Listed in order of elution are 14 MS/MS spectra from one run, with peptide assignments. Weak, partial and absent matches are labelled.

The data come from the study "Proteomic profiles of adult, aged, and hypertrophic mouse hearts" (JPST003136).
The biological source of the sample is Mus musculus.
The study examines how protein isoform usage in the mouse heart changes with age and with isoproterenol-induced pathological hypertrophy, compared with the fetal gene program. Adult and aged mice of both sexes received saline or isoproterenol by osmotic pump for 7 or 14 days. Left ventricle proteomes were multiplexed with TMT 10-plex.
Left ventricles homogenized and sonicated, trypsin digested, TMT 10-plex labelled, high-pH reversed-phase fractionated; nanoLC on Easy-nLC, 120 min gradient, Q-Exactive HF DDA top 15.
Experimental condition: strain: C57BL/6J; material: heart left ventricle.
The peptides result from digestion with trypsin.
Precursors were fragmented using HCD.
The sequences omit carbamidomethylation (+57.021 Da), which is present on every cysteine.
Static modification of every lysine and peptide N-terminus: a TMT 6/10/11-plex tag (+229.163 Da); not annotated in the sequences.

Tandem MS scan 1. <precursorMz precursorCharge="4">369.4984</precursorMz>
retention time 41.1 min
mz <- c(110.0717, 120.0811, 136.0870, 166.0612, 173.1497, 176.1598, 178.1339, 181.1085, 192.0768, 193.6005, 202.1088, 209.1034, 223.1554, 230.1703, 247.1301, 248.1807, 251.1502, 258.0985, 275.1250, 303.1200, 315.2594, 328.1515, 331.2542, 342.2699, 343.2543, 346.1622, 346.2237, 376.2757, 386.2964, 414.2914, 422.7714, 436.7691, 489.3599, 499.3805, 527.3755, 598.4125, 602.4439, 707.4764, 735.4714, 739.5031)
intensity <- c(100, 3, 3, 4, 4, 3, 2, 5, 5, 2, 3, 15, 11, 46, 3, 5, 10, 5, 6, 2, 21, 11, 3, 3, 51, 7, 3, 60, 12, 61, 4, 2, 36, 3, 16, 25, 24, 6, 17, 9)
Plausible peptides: {"LAIAHHLIK with an M+1 precursor": "99%"}
Bonds covered: 8 of 8
Peak identities: y1 at 376.2757, y2 at 489.3599, y3 at 602.4439, y4 at 739.5031, b1 at 343.2543, b2 at 414.2914, b3 at 527.3755, b4 at 598.4125, b5 at 735.4714, b6++ at 436.7691, a1 at 315.2594, a2 at 386.2964, a3 at 499.3805, a5 at 707.4764, int AH-CO at 181.1085, int AH at 209.1034, int HL-CO at 223.1554, int HH-CO at 247.1301, int HL at 251.1502, int HH at 275.1250, int AHH at 346.1622, immonium H at 110.0717, cleaved tag at 230.1703

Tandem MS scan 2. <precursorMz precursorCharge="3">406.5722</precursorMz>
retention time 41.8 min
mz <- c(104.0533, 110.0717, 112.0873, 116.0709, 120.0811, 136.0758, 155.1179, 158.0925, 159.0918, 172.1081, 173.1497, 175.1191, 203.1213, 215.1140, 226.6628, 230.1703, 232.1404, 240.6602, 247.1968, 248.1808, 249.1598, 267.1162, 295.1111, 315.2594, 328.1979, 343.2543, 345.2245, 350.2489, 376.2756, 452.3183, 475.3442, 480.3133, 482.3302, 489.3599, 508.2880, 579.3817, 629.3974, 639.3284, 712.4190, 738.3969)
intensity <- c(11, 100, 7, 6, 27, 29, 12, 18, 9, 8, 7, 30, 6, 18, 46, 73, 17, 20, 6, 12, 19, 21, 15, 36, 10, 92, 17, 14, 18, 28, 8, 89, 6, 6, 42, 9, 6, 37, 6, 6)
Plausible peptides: {"LHVMYIGR": "99%"}
Bonds covered: 7 of 7
Peak identities: y1 at 175.1191, y2 at 232.1404, y3 at 345.2245, y4 at 508.2880, y5 at 639.3284, y6 at 738.3969, b1 at 343.2543, b2 at 480.3133, b2++ at 240.6602, b3 at 579.3817, y1-NH3 at 158.0925, y2-NH3 at 215.1140, y3-NH3 at 328.1979, a1 at 315.2594, a2 at 452.3183, int MY-CO at 267.1162, int MY at 295.1111, immonium M at 104.0533, immonium H at 110.0717, immonium R-NH3 at 112.0873, immonium Y at 136.0758, cleaved tag at 230.1703

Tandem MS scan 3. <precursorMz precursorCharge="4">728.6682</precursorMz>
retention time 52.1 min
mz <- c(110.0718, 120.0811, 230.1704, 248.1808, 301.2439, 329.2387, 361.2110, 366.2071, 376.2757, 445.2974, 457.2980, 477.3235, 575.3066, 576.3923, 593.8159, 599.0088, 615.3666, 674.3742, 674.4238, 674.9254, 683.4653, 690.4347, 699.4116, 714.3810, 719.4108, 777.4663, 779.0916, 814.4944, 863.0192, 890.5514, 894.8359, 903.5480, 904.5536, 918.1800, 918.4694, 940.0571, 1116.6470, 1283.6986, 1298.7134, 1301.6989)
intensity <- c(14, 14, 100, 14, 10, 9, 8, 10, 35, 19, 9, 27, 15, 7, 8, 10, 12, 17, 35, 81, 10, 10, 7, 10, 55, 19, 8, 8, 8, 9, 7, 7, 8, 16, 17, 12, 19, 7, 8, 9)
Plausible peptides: {"MVDRFGPPGPPGKPEISNVTK with an M+1 precursor": "99%"}
Bonds covered: 13 of 20
Peak identities: y1 at 376.2757, y2 at 477.3235, y3 at 576.3923, y4 at 690.4347, y5 at 777.4663, y6 at 890.5514, y8 at 1116.6470, y11++ at 814.4944, y12++ at 863.0192, y14++ at 940.0571, b1 at 361.2110, b3 at 575.3066, b4++ at 366.2071, b9++ at 593.8159, b13+++ at 599.0088, b15+++ at 674.3742, b18+++ at 779.0916, b4-NH3 at 714.3810, b6-NH3 at 918.4694, immonium F at 120.0811, cleaved tag at 230.1704

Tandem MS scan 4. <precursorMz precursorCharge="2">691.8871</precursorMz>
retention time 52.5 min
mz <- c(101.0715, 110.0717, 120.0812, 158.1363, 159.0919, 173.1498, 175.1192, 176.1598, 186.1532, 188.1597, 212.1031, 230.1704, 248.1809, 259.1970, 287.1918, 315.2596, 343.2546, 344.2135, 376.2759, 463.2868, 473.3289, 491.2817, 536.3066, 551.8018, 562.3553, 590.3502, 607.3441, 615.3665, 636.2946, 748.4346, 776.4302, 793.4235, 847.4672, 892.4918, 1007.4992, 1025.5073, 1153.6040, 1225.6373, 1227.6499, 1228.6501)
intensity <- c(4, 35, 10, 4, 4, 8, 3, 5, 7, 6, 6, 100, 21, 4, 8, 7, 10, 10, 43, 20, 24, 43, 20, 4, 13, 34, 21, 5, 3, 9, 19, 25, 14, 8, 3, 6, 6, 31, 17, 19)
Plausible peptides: {"GGFVWACK": "99%"}
Bonds covered: 7 of 7
Peak identities: y1 at 376.2759, y2 at 536.3066, y3 at 607.3441, y4 at 793.4235, y5 at 892.4918, b1 at 287.1918, b2 at 344.2135, b3 at 491.2817, b4 at 590.3502, b5 at 776.4302, b6 at 847.4672, b7 at 1007.4992, a1 at 259.1970, a3 at 463.2868, a4 at 562.3553, a5 at 748.4346, immonium F at 120.0812, immonium W at 159.0919, cleaved tag at 230.1704

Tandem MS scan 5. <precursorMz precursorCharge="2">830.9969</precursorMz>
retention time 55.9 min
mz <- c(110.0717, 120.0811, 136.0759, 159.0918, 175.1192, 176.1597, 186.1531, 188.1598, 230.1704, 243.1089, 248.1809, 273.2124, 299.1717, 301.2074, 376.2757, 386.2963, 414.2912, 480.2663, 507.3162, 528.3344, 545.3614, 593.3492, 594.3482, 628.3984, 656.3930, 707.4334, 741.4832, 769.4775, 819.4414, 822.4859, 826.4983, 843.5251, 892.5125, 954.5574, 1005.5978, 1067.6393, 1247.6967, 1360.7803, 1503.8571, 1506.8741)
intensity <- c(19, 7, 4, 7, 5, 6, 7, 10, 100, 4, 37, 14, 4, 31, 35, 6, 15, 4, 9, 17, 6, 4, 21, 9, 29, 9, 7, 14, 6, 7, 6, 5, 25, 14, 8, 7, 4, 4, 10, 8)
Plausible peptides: {"ALNQIGQISMK": "99%"}
Bonds covered: 10 of 10
Peak identities: y1 at 376.2757, y2 at 507.3162, y3 at 594.3482, y4 at 707.4334, y6 at 892.5125, y7 at 1005.5978, y9 at 1247.6967, y10 at 1360.7803, b1 at 301.2074, b2 at 414.2912, b3 at 528.3344, b4 at 656.3930, b5 at 769.4775, b6 at 826.4983, b7 at 954.5574, b8 at 1067.6393, a1 at 273.2124, a2 at 386.2963, a4 at 628.3984, a5 at 741.4832, precursor-NH3++ at 822.4859, int NQ at 243.1089, int QIG at 299.1717, cleaved tag at 230.1704

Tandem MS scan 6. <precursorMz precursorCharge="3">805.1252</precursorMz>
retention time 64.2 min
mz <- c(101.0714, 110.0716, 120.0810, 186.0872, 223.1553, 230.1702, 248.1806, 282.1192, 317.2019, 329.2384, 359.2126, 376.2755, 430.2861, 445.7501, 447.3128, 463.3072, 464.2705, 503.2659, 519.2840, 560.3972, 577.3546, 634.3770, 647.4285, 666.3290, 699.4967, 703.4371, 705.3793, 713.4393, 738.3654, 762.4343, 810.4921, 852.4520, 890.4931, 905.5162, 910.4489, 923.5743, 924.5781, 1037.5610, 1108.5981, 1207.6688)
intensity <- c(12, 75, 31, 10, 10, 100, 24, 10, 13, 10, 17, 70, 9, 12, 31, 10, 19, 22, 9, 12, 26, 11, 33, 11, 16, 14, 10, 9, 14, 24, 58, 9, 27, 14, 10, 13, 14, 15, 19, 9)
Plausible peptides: {"SFIGQQFAVGSHIYSIAK with an M+2 precursor": "99%"}
Bonds covered: 15 of 17
Peak identities: y1 at 376.2755, y2 at 447.3128, y3 at 560.3972, y4 at 647.4285, y5 at 810.4921, y6 at 923.5743, b1 at 317.2019, b2 at 464.2705, b3 at 577.3546, b4 at 634.3770, b5 at 762.4343, b6 at 890.4931, b7 at 1037.5610, b8 at 1108.5981, b9 at 1207.6688, y2-NH3 at 430.2861, int GQ at 186.0872, int GSH at 282.1192, immonium Q at 101.0714, immonium H at 110.0716, immonium F at 120.0810, cleaved tag at 230.1702, y6 M+1 at 924.5781

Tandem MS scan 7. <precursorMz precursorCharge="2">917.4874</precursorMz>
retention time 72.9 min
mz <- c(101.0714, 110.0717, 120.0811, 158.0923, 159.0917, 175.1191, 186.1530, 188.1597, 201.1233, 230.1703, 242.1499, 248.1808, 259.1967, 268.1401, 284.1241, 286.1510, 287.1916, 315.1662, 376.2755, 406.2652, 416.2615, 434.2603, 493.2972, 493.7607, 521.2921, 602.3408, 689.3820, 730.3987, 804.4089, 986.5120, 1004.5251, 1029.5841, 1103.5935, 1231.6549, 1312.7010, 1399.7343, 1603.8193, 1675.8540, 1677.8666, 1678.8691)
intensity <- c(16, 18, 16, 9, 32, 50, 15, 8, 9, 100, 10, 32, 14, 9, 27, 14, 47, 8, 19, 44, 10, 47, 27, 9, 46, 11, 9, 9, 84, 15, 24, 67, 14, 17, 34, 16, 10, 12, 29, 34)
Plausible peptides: {"GFSPADISVQWLQR with an M+1 precursor": "90%"}
Bonds covered: 10 of 13
Peak identities: y1 at 175.1191, y3 at 416.2615, y4 at 602.3408, y5 at 730.3987, y8 at 1029.5841, y11 at 1312.7010, y12 at 1399.7343, b1 at 287.1916, b2 at 434.2603, b3 at 521.2921, b5 at 689.3820, b6 at 804.4089, b8 at 1004.5251, b9 at 1103.5935, b10 at 1231.6549, y1-NH3 at 158.0923, y2-NH3 at 286.1510, b8-H2O at 986.5120, a1 at 259.1967, a2 at 406.2652, a3 at 493.2972, int IS at 201.1233, int LQ at 242.1499, int PAD at 284.1241, int SVQ at 315.1662, immonium Q at 101.0714, immonium F at 120.0811, immonium W at 159.0917, cleaved tag at 230.1703

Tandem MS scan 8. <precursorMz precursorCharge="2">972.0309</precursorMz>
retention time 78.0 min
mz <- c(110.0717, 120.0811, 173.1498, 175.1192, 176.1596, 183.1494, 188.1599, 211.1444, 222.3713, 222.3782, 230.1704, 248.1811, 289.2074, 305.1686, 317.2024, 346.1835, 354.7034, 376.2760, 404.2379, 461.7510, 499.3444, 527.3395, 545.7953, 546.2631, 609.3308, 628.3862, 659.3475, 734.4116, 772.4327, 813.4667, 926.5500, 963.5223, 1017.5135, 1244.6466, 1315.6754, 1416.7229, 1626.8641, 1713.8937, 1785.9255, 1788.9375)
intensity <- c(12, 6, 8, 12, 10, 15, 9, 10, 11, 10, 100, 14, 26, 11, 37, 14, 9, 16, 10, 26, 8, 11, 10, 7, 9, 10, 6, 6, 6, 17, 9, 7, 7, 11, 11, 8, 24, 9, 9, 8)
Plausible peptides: {"SPLTANLMNLLAENGR": "99%"}
Bonds covered: 11 of 15
Peak identities: y1 at 175.1192, y3 at 346.1835, y5 at 546.2631, y6 at 659.3475, y7 at 772.4327, y9 at 1017.5135, y11 at 1244.6466, y12 at 1315.6754, y13 at 1416.7229, y15 at 1626.8641, b1 at 317.2024, b3 at 527.3395, b4 at 628.3862, b6 at 813.4667, b7 at 926.5500, a1 at 289.2074, a3 at 499.3444, precursor-NH3++ at 963.5223, int PL-CO at 183.1494, int PL at 211.1444, cleaved tag at 230.1704

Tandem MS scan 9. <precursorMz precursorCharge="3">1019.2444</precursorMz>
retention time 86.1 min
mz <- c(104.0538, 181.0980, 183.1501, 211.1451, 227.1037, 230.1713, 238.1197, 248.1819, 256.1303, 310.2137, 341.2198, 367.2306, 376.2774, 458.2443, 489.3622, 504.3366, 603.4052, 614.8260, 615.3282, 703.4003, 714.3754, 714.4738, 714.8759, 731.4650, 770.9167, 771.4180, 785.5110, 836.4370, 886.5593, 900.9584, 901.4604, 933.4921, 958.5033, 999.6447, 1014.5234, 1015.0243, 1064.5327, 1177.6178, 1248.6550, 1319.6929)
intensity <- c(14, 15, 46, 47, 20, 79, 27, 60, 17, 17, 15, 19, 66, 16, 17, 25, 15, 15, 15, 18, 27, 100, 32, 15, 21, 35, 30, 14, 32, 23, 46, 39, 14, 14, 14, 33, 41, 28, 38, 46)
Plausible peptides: {"GPTAFTEMLAAPAPESALAITAPIQK with an M+1 precursor": "90%"}
Bonds covered: 12 of 25
Peak identities: y1 at 376.2774, y2 at 504.3366, y4 at 714.4738, y5 at 785.5110, y6 at 886.5593, y7 at 999.6447, b5 at 703.4003, b7 at 933.4921, b8 at 1064.5327, b9 at 1177.6178, b10 at 1248.6550, b11 at 1319.6929, int PI-CO at 183.1501, int PI at 211.1451, int PE at 227.1037, immonium M at 104.0538, cleaved tag at 230.1713

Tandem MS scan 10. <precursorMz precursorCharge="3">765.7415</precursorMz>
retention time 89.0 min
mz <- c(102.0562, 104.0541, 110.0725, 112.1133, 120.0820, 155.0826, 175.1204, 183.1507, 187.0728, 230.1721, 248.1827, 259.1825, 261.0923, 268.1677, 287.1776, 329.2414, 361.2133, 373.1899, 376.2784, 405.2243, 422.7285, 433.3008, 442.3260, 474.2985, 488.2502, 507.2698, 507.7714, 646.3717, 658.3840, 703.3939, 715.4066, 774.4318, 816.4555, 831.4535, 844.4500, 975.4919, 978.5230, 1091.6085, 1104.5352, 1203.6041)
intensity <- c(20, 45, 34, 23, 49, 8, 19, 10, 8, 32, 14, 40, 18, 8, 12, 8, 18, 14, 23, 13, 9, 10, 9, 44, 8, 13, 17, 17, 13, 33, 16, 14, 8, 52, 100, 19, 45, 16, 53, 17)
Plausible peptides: {"MLPSGEMEVIFGAGPLFNR with an M+1 precursor": "90%"}
Bonds covered: 14 of 18
Peak identities: y1 at 175.1204, y5 at 646.3717, y6 at 703.3939, y7 at 774.4318, y8 at 831.4535, y9 at 978.5230, y10 at 1091.6085, b1 at 361.2133, b2 at 474.2985, b4 at 658.3840, b5 at 715.4066, b6 at 844.4500, b7 at 975.4919, b8 at 1104.5352, b9 at 1203.6041, a6 at 816.4555, int GP at 155.0826, int GE at 187.0728, int EM at 261.0923, int GPL at 268.1677, immonium E at 102.0562, immonium M at 104.0541, immonium F at 120.0820, cleaved tag at 230.1721

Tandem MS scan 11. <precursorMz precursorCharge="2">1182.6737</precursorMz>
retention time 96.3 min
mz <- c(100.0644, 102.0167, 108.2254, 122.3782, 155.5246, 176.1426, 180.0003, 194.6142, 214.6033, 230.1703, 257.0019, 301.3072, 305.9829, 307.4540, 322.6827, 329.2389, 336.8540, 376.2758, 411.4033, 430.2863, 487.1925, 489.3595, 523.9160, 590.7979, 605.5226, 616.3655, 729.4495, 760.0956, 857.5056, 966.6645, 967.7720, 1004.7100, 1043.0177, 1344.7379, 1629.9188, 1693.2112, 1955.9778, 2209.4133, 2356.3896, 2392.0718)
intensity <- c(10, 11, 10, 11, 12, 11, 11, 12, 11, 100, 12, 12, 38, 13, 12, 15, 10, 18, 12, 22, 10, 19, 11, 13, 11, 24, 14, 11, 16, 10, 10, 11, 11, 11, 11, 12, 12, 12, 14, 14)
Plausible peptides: {"VTWIQVSTMEELLDLK with an M+1 precursor": "90%"}
Bonds covered: 7 of 15
Peak identities: y1 at 376.2758, y2 at 489.3595, b1 at 329.2389, b2 at 430.2863, b3 at 616.3655, b4 at 729.4495, b5 at 857.5056, cleaved tag at 230.1703

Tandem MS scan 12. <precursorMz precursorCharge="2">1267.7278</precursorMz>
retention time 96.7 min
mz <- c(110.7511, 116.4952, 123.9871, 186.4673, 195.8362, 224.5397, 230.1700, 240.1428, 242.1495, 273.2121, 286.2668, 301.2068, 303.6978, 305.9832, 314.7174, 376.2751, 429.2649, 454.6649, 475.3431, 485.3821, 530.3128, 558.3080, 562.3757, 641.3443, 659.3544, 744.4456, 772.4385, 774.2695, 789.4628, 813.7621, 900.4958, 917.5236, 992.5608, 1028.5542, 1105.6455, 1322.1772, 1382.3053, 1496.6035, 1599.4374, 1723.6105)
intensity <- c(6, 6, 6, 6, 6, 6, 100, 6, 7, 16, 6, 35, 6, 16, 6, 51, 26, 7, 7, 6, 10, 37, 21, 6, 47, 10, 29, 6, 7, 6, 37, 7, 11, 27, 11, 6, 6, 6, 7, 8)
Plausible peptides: {"AQETLQQLTSVLGLMESVK with an M+1 precursor": "99%"}
Bonds covered: 12 of 18
Peak identities: y1 at 376.2751, y2 at 475.3431, y3 at 562.3757, y7 at 992.5608, y8 at 1105.6455, b1 at 301.2068, b2 at 429.2649, b3 at 558.3080, b4 at 659.3544, b5 at 772.4385, b6 at 900.4958, b7 at 1028.5542, y6-H2O at 917.5236, b4-H2O at 641.3443, a1 at 273.2121, a3 at 530.3128, a5 at 744.4456, int LQ at 242.1495, cleaved tag at 230.1700

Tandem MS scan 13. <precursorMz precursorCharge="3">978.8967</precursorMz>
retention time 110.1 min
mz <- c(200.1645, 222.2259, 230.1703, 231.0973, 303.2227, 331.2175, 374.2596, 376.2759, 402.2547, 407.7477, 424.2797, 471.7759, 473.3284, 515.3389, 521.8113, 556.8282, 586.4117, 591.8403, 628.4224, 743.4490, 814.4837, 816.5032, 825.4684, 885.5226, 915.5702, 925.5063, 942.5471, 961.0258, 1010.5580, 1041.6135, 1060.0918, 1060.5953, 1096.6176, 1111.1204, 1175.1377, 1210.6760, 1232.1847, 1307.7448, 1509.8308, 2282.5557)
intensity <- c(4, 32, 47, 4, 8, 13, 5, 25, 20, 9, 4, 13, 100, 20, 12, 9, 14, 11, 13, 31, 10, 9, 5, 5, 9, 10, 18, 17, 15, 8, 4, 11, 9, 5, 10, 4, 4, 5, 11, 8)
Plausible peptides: {"TALLDAAGVASLLTTAEAVVTEIPK plus a sodium ion in place of a proton (+21.982 Da), site not determined": "90%"}
Peak identities: y1 at 376.2759, y2 at 473.3284, y3 at 586.4117, y5 at 816.5032, y6 at 915.5702, y10 at 1307.7448, y12 at 1509.8308, y20++ at 1096.6176, y22++ at 1210.6760, b1 at 331.2175, b2 at 402.2547, b3 at 515.3389, b4 at 628.4224, b5 at 743.4490, b6 at 814.4837, b7 at 885.5226, b8 at 942.5471, b9 at 1041.6135, a1 at 303.2227, a2 at 374.2596, int TE at 231.0973, cleaved tag at 230.1703

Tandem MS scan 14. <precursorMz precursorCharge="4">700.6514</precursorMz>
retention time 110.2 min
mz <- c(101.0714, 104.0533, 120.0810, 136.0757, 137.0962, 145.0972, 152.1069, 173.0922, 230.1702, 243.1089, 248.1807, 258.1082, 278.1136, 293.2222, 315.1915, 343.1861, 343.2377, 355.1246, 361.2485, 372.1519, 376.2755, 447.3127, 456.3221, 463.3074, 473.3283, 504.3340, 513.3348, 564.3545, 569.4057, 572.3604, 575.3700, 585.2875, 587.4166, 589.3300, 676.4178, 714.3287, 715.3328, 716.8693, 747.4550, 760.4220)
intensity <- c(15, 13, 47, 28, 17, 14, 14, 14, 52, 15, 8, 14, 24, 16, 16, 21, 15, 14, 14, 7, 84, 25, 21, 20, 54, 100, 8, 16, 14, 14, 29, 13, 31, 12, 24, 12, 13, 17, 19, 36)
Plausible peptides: {"AVTAMGILNTIDTLLSVVEDHK with an M+1 precursor": "60%", "something else": "40%"}
Peak identities: y1 at 376.2755, y2 at 513.3348, b4 at 572.3604, b6 at 760.4220, a3 at 473.3283, immonium M at 104.0533, cleaved tag at 230.1702